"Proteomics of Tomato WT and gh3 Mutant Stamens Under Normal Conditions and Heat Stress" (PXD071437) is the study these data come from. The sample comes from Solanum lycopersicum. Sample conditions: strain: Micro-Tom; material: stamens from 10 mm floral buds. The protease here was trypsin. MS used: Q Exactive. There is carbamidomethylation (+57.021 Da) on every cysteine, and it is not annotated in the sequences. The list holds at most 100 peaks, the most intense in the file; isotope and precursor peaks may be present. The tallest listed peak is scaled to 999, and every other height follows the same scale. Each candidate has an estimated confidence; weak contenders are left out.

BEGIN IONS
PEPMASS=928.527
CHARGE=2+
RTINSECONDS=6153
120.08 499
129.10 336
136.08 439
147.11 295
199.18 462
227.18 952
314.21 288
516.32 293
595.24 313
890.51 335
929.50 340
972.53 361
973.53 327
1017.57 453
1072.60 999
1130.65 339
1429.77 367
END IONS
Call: ILSIDLETGLDAVLQQK [0.90]
Modifications: none | Molecular formula: C82H142N20O28 | Calculated monoisotopic mass: 1855.0302 Da | Share of listed intensity explained: 54% | Backbone bonds with an ion: 6 of 16 | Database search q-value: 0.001 | From protein: Uncharacterized protein (LOC101268761, A0A3Q7HCK4) | Position in protein: 606-622
Interpreted peaks:
y1 147.11
y4 516.32
y10 1072.60
y13 1429.77
b2 227.18
b3 314.21
y1-H2O 129.10
a2 199.18